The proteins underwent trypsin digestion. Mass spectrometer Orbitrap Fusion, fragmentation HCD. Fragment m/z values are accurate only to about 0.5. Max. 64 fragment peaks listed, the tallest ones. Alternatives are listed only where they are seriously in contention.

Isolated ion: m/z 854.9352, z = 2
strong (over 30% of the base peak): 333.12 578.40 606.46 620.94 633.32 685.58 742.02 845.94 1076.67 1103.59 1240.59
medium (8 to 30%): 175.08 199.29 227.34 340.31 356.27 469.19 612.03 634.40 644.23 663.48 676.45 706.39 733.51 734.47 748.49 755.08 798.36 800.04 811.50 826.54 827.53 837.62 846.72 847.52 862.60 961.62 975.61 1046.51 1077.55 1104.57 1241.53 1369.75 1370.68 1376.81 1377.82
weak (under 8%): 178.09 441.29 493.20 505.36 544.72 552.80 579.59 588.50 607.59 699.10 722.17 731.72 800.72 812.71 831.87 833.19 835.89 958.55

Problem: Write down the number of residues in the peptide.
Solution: 17 amino acid residues.

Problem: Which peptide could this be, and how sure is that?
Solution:
1) LLLEHGAQVDGAGDGTR [99%]

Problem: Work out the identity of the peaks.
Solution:
y1 175.08
a2 199.29
b2 227.34
y3 333.12
b3 340.31
a4 441.29
b4 469.19
y5 505.36
a5 578.40
b5-H2O 588.50
b5 606.46
b5 isotope 607.59
y13-H2O++ 612.03
y13++ 620.94
y7 633.32
y7 isotope 634.40
b6 663.48
y14-H2O++ 676.45
y14++ 685.58
a7 706.39
b7 734.47
y15++ 742.02
y8 748.49
y16++ 798.36
prec-H2O++ 845.94
y9 847.52
b8 862.60
y10-NH3 958.55
b9 961.62
y10 975.61
y11 1046.51
b10 1076.67
b10 isotope 1077.55
y12 1103.59
y12 isotope 1104.57
y13 1240.59
y13 isotope 1241.53
y14 1369.75
y14 isotope 1370.68
b14 1376.81
b14 isotope 1377.82

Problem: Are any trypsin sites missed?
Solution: No, none.

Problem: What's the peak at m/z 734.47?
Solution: The peak at m/z 734.47 comes from b7, that is, the first 7 residues (LLLEHGA), charge 1+.

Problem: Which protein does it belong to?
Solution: Uncharacterized protein (BK022_19630, A0A1S1P2M4), residues 118 to 134 (shared; other genes: 1).

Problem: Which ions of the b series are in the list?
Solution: b2, b3, b4, b5, b6, b7, b8, b9, b10 and b14.